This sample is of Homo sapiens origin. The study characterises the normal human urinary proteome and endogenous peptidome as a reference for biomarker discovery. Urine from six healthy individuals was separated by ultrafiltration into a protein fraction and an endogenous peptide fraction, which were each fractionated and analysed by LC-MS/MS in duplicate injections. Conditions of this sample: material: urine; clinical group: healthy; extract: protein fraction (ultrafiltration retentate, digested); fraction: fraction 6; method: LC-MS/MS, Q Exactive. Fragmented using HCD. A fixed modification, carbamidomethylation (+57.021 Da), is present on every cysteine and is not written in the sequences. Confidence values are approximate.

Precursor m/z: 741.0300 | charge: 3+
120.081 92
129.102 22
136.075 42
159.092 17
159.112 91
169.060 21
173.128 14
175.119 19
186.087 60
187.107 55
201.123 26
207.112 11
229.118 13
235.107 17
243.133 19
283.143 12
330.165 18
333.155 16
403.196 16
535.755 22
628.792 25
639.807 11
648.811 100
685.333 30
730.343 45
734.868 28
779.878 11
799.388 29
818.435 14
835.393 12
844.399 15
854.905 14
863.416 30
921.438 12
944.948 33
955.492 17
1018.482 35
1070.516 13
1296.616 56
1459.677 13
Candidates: {"SVFSIEVYPEDHSELQSVR": "high"}
Mods: none
Calculated mass: 2220.0699 Da
Mass error: -0.8 ppm
Share of listed intensity explained: 65%
Cleavages seen: 9 of 18
Protein's organism: Homo sapiens
Precursor neutral mass: 2220.068 Da
Residues the ladder does not order: S1-V2, F3-I5, P9-E10, S13-V18
Peak labels:
120.081 92 imm(F)
129.102 22 n/a
136.075 42 imm(Y)
159.092 17 n/a
159.112 91 a2
169.060 21 n/a
173.128 14 int. SI-CO
175.119 19 y1
186.087 60 n/a
187.107 55 b2
201.123 26 int. SI
207.112 11 int. FS-CO
229.118 13 int. EV
235.107 17 int. FS
243.133 19 int. IE
283.143 12 n/a
330.165 18 int. SIE
333.155 16 n/a
403.196 16 b4-H2O
535.755 22 n/a
628.792 25 n/a
639.807 11 y11-H2O²⁺
648.811 100 y11²⁺
685.333 30 n/a
730.343 45 y12²⁺
734.868 28 n/a
779.878 11 y13²⁺
799.388 29 n/a
818.435 14 y7
835.393 12 y14-H2O²⁺
844.399 15 y14²⁺
854.905 14 n/a
863.416 30 n/a
921.438 12 n/a
944.948 33 n/a
955.492 17 y8
1018.482 35 n/a
1070.516 13 y9
1296.616 56 y11
1459.677 13 y12